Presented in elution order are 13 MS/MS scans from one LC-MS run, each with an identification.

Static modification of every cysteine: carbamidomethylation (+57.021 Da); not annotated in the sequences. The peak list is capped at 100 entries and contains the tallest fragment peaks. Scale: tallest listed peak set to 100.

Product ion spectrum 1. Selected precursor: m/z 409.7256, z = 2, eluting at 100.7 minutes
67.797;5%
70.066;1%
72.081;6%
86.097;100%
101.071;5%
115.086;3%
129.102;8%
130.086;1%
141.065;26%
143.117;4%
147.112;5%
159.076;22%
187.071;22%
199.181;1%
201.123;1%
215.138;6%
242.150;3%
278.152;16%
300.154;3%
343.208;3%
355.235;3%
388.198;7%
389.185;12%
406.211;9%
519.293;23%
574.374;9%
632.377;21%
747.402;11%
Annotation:
86.097  imm L/I
519.293  y_4
187.071  b_2
159.076  a_2
632.377  y_5
278.152  y_2
389.185  y_3-NH3
747.402  y_6
406.211  y_3
129.102  y_1-H2O
388.198  y_3-H2O
147.112  y_1
101.071  imm Q
242.150  int LQ
300.154  b_3
355.235  int LLQ
130.086  y_1-NH3
ID: ADLLQMK
Conf.: almost certain
Formula: C35H63N9O11S; Cleavages seen: 6 of 6

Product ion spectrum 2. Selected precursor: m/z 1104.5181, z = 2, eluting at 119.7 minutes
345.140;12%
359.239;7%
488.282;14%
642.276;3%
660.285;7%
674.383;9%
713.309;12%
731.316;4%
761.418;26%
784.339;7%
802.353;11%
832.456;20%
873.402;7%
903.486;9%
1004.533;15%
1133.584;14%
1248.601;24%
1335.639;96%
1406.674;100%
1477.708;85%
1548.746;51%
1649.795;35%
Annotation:
1406.674  y_14
1335.639  y_13
1477.708  y_15
1548.746  y_16
1649.795  y_17
761.418  y_7
1248.601  y_12
832.456  y_8
1004.533  y_10
488.282  y_4
1133.584  y_11
345.140  int SEQ
713.309  b_7-H2O
802.353  b_8
903.486  y_9
674.383  y_6
359.239  y_3
660.285  b_6
873.402  b_9
784.339  b_8-H2O
731.316  b_7
642.276  b_6-H2O
ID: DVSEQTAAASDETAASSVELAR
Conf.: highly likely
Formula: C88H146N26O40; Cleavages seen: 14 of 21

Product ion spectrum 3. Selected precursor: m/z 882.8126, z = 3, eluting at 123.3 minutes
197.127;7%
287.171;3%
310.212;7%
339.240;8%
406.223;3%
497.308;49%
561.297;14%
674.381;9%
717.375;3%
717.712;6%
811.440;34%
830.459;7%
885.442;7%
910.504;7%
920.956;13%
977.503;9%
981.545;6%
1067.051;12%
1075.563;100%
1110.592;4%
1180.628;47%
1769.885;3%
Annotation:
1075.563  y_22++
497.308  b_5
1180.628  y_24++
811.440  y_7
561.297  y_5
920.956  y_19++
1067.051  y_22-NH3++
674.381  y_6
977.503  y_20++
339.240  int KPI
197.127  int PV
910.504  y_8
885.442  y_18++
310.212  int IPV
981.545  y_9
1110.592  y_10
287.171  b_3
406.223  y_7++
1769.885  y_18
ID: SAKPIPVIAGTGANSTAEAVHLTQNAK
Conf.: highly likely
Formula: C114H192N34O38; Cleavages seen: 11 of 26

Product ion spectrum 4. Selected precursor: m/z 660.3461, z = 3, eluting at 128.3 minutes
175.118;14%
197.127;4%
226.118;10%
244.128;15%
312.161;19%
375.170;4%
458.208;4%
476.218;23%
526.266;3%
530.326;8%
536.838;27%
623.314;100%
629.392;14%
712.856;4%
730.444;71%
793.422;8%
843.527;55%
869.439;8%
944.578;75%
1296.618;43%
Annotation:
623.314  y_5
1296.618  y_12
312.161  y_5++
175.118  y_1
226.118  int PGA
869.439  y_16++
793.422  y_7
712.856  y_13++
526.266  y_4
ID: AAVEAIKPGAYDGLPYTSR
Conf.: highly likely
Formula: C89H139N23O28; Cleavages seen: 7 of 18
Probable second peptide in the scan: MDKTITVLIER/2 at m/z 659.87, with b_3 375.170, b_4 476.218, y_4 530.326, y_5 629.392, y_6 730.444, y_7 843.527, y_8 944.578

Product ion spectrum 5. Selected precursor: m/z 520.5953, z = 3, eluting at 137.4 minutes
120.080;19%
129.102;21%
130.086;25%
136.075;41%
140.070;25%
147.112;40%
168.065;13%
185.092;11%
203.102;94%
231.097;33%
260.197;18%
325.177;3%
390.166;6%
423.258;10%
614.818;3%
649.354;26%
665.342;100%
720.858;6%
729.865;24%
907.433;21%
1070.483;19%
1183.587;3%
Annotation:
665.342  y_10++
203.102  a_2
136.075  imm Y
147.112  y_1
231.097  b_2
649.354  y_5
130.086  y_1-NH3
729.865  y_11++
129.102  y_1-H2O
120.080  imm F
260.197  y_2
423.258  y_3
390.166  int PEY
720.858  y_11-H2O++
614.818  y_9++
325.177  y_5++
ID: TETFREFPEYIK
Conf.: almost certain
Formula: C73H106N16O22; Cleavages seen: 7 of 11

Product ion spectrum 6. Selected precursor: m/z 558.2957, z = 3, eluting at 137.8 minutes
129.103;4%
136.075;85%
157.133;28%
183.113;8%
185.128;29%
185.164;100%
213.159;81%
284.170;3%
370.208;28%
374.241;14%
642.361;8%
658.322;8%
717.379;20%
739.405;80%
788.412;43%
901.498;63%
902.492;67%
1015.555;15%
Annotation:
185.164  int VL-CO
136.075  imm Y
213.159  int VL
739.405  y_7
185.128  b_2
157.133  a_2
370.208  y_7++
1015.555  y_9
642.361  y_6
658.322  b_7
129.103  y_1-H2O
284.170  y_2
ID: LAAGDMVLYPGTSLHK
Conf.: highly likely
Formula: C75H121N19O22S; Cleavages seen: 5 of 15

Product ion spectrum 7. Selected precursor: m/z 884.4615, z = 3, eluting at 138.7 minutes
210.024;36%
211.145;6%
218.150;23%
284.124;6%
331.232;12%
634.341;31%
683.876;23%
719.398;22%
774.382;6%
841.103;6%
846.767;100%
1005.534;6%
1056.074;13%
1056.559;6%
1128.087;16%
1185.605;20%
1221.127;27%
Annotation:
846.767  y_24+++
1221.127  y_23++
218.150  y_2
1185.605  y_22++
1128.087  y_21++
1056.074  y_19++
331.232  y_3
1005.534  y_18++
284.124  int PAD
211.145  b_2
ID: LPADGSTATDVSHSTIRDHFVLLAK
Conf.: highly likely
Formula: C116H187N33O38; Cleavages seen: 8 of 24

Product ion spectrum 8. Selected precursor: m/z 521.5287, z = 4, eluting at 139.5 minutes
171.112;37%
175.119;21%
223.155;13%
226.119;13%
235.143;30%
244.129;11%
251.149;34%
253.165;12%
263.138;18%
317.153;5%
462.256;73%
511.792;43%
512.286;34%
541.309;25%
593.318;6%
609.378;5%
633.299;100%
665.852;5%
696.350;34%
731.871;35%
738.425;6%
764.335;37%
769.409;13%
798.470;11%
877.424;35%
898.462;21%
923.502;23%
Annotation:
462.256  y_8++
511.792  y_9++
541.309  b_5
923.502  y_8
175.119  y_1
898.462  b_8
769.409  b_7
253.165  b_2-NH3
593.318  y_10++
738.425  y_6
609.378  y_5
ID: LRPSSLDEYVGQEHLLAR
Conf.: highly likely
Formula: C91H147N27O29; Cleavages seen: 8 of 17

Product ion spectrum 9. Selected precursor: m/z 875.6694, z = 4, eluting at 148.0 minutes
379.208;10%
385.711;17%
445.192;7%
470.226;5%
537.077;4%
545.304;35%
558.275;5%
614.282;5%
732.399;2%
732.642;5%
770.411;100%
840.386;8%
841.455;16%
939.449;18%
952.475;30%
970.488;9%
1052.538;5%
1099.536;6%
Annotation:
770.411  y_7
545.304  y_5
952.475  y_9-H2O
939.449  b_8
385.711  y_7++
841.455  y_8
970.488  y_9
840.386  b_7
1099.536  y_10
614.282  b_5
470.226  b_8++
1052.538  b_9
ID: LRDDNPEVLNNQSSYEIAAAEAEEAPQPTATR
Conf.: highly likely
Formula: C146H231N43O57; Cleavages seen: 9 of 31

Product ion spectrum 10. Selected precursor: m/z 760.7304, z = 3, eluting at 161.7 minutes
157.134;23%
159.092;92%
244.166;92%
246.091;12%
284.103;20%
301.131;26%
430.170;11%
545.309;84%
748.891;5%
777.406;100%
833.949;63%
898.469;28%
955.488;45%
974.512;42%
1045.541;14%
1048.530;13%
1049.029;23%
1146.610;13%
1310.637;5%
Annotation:
777.406  y_15++
159.092  imm W
244.166  y_2
833.949  y_16++
955.488  y_18++
898.469  y_17++
301.131  int WN
157.134  a_2
1049.029  y_19++ isotope
1048.530  y_19++
430.170  int WNE
1310.637  b_13
748.891  y_14++
ID: AIWNELGGNIQGGDRIENVPK
Conf.: highly likely
Formula: C99H158N30O32; Cleavages seen: 8 of 20

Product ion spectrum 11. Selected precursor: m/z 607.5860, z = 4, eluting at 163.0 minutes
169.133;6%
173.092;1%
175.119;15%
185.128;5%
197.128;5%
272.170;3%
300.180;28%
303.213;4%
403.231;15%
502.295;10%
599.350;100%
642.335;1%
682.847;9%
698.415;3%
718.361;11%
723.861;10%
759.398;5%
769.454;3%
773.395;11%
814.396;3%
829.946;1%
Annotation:
599.350  y_5
300.180  y_5++
175.119  y_1
403.231  y_3
773.395  b_15++
502.295  y_4
723.861  b_14++
169.133  int VP-CO
185.128  b_2
197.128  int VP
769.454  y_7
698.415  y_6
814.396  b_8
642.335  b_13++
829.946  b_16++
ID: AIDAKDAEKAQAAYVLAVPVIDR
Conf.: almost certain
Formula: C108H179N29O34; Cleavages seen: 11 of 22

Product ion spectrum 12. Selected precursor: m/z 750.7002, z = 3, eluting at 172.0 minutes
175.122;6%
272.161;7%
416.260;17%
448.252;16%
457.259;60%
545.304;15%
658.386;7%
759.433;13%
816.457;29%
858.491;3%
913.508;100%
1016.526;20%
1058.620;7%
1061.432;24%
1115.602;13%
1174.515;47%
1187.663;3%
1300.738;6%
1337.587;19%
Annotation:
913.508  y_9
457.259  y_9++
1174.515  b_11
816.457  y_8
1061.432  b_10
1337.587  b_12
416.260  y_4
448.252  y_9-H2O++
545.304  y_5
759.433  y_7
272.161  int GTL
658.386  y_6
175.122  y_1
ID: MTFAGEHTDALYPGTLEGALR
Conf.: highly likely
Formula: C99H152N26O32S; Cleavages seen: 9 of 20

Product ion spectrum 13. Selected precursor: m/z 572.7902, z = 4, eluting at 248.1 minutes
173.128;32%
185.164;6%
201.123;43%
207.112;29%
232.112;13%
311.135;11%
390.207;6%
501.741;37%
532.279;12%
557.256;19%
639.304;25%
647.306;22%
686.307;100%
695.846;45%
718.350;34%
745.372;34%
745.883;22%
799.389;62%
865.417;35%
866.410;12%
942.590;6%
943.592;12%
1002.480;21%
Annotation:
686.307  b_6
799.389  b_7
695.846  y_12++
501.741  y_9++
865.417  y_8
745.372  y_13++
718.350  y_7
639.304  y_11++
647.306  y_6
1002.480  y_9
557.256  y_10-NH3++
532.279  y_5
390.207  y_3
ID: ERGDDILVLFQHFADAASQR
Conf.: almost certain
Formula: C100H154N30O32; Cleavages seen: 10 of 19

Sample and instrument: Organism(s): Pseudomonas putida KT2440. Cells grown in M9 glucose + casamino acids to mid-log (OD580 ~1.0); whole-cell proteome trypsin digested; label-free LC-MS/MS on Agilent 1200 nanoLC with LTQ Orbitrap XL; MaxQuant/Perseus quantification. Recorded for this sample: strain: PaW85 (KT2440 isogenic); material: whole cells; genotype: wild type; medium: M9 glucose + casamino acids; time: mid-log phase. For digestion, trypsin was used. MS/MS acquired on LTQ Orbitrap XL.